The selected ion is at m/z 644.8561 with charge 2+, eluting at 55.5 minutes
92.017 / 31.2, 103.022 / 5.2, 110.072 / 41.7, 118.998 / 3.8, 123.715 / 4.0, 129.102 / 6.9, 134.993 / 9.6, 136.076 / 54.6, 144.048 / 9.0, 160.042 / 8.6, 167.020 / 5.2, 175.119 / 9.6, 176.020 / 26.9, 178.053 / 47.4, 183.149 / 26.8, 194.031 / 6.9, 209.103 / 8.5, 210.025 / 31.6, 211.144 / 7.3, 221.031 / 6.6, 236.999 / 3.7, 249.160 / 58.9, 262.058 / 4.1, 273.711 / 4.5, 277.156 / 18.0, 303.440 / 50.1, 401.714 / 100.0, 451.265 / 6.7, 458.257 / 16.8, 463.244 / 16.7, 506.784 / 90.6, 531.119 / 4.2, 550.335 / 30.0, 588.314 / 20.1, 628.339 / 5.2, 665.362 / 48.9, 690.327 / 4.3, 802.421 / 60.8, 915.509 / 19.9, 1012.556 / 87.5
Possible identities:
1) IYPLHDVYIR - 99%
Molecular formula: C62H93N15O15 | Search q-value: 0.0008 | From protein: Small ribosomal subunit protein eS1 (RpS3A, B4MEW8) | Location: 207-216 | Organism: Drosophila virilis | Measured neutral mass: 1287.698 Da | Order taken from the database: Y8-I9
Matched peaks:
y6²⁺	401.714
y8²⁺	506.784
y8	1012.556
y6	802.421
a2	249.160
immonium Y	136.076
y5	665.362
immonium H	110.072
y4	550.335
internal PL-CO	183.149
y9²⁺	588.314
y7	915.509
b2	277.156
y7²⁺	458.257
y1	175.119
internal PL	211.144
y3	451.265

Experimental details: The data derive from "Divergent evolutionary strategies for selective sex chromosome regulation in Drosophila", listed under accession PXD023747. The biological material was derived from Drosophila virilis. The study asks how the dosage compensation complex selects X-chromosome binding sites in Drosophila virilis compared with D. melanogaster. FLAG-tagged virilis MSL2 was affinity-purified and its interacting proteins identified by label-free mass spectrometry against FLAG-only control pull-downs, with 4 biological replicates each. Recorded for this sample: treatment: FLAG pull-down of MSL2vir-FLAG; extract: anti-FLAG affinity purification, on-bead tryptic digest. The digestion used trypsin. Instrument: Q Exactive HF; fragmentation: HCD.